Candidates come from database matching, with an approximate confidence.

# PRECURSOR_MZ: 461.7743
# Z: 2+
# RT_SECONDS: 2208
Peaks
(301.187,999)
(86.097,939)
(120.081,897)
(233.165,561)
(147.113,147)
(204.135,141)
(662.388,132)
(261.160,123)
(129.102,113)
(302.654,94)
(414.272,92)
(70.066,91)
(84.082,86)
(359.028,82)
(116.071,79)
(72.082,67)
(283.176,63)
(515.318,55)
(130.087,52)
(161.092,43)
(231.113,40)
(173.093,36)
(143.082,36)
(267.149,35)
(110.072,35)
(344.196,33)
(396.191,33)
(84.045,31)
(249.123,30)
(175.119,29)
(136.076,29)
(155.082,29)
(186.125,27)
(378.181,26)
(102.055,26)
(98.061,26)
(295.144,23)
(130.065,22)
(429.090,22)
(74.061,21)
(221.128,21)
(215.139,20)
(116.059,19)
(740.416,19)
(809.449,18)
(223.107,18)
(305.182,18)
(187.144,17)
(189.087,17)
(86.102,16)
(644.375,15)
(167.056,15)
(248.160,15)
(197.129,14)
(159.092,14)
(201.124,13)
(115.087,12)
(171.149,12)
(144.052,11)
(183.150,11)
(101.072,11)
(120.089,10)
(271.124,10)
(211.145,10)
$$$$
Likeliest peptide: LFFTLPGK
Estimated probability: 99%
Modified residues: none
Calculated monoisotopic mass: 921.5324 Da
Precursor mass error: +1.8 ppm
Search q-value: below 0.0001
Source protein: N acetylgalactosamine kinase (A0A068YA71)
Location: 442-449
Species: Echinococcus multilocularis
Observed mass: 921.534 Da
Order not fixed by the main ion series: none
Ion assignments:
147.113	y1 +K
204.135	y2 +G
301.187	y3 +P
414.272	y4 +L
515.318	y5 +T
662.388	y6 +F
809.449	y7 +F
261.160	b2 +LF
129.102	y1-H2O
130.087	y1-NH3
186.125	y2-H2O
283.176	y3-H2O
644.375	y6-H2O
233.165	a2
155.082	int(PG)
183.150	int(LP-CO)
187.144	int(TL-CO)
197.129	int(TL-H2O)
211.145	int(LP)
215.139	int(TL)
221.128	int(FT-CO)
231.113	int(FT-H2O)
249.123	int(FT)
267.149	int(FF-CO)
295.144	int(FF)
378.181	int(FFT-H2O)
396.191	int(FFT)
70.066	P immonium
74.061	T immonium
84.082	K-NH3 immonium
86.097	L/I immonium
120.081	F immonium

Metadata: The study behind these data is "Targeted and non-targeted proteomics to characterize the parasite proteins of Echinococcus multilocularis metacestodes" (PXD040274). Species: Echinococcus multilocularis. Conditions of this sample: material: metacestode vesicle tissue; method: nanoLC C18, Q Exactive, data-dependent label-free. Digest: trypsin. Frag. method: HCD.